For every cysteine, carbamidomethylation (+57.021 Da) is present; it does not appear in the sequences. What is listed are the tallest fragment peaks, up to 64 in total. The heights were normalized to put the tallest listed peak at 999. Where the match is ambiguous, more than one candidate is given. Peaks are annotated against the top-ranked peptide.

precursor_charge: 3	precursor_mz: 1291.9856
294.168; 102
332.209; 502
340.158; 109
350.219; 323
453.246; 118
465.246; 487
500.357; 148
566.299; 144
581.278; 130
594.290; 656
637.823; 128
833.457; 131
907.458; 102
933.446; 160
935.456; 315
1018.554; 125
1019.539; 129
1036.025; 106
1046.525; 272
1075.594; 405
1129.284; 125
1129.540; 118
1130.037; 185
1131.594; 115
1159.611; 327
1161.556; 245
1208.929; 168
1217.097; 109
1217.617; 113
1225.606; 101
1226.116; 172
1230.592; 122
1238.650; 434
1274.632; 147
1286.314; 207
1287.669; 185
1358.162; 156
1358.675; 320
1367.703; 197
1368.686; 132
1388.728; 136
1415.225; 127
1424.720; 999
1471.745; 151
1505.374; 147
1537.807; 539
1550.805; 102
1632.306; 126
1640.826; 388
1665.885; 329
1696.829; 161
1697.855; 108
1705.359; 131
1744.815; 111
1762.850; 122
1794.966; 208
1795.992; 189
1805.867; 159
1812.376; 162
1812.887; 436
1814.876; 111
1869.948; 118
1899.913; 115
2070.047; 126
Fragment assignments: 500.357 y(4), 1018.554 y(8), 1075.594 y(9), 1238.650 y(10), 1367.703 y(11), 1424.720 y(12), 1537.807 y(13), 1665.885 y(14), 833.457 y(14)^2, 1794.966 y(15), 2070.047 y(17), 1358.162 y(22)^2, 1640.826 y(27)^2, 1705.359 y(28)^2, 1762.850 y(29)^2, 1812.376 y(30)^2, 350.219 b(3), 465.246 b(4), 594.290 b(5), 933.446 b(8), 1046.525 b(9), 1159.611 b(10), 1225.606 b(20)^2, 1632.306 y(27)-NH3^2, 1696.829 y(28)-NH3^2, 332.209 b(3)-H2O, 1217.097 b(20)-NH3^2, 1286.314 precursor-NH3^3, 453.246 internal PQNL, 1226.116 b(20)^2+i, 1812.887 y(30)^2+i
Sequence: HLVDEPQNLIKQNCDQFEKLGEYGFQNELIVR [99%]
Precursor error: +5.0 ppm; Cleavages seen: 17 of 31; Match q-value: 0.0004; Precursor neutral mass: 3872.935 Da; Residues the ladder does not order: H1-L2, P6-N8, K11-D15, Q16-F17, F25-E28, L29-R32

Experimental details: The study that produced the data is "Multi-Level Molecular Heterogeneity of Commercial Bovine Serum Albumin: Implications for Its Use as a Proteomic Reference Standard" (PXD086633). The biological material was derived from Bos taurus. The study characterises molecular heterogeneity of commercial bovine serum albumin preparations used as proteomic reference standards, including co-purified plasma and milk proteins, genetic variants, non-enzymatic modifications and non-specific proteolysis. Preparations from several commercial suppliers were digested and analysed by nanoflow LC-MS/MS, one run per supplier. The sample: material: commercial serum albumin preparation; commercial source: VWR; extract: reduced, carbamidomethylated, trypsin digest. The peptides come from proteins digested with trypsin. Data were collected with HCD fragmentation on Q Exactive.